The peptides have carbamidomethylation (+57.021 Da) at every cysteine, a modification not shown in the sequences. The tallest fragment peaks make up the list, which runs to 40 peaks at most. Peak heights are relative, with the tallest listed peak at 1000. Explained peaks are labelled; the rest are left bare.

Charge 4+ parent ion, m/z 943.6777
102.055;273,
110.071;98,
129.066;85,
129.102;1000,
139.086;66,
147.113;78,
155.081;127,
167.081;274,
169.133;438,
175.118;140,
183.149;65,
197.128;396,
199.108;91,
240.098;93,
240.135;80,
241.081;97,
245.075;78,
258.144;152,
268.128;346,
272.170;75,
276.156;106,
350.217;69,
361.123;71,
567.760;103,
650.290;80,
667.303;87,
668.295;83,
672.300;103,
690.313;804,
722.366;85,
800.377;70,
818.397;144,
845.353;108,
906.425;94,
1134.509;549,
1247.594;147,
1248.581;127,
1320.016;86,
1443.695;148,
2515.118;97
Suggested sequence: unassigned
Precursor neutral mass: 3770.682 Da

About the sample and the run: In terms of species, the sample is from Homo sapiens. Experimental condition: health: multiple myeloma; strain: MM.1S; extract: phosphopeptide enrichment (Fe3+-IMAC). The protease used was trypsin. The measurements used Q Exactive Plus as the mass spectrometer and HCD for fragmentation.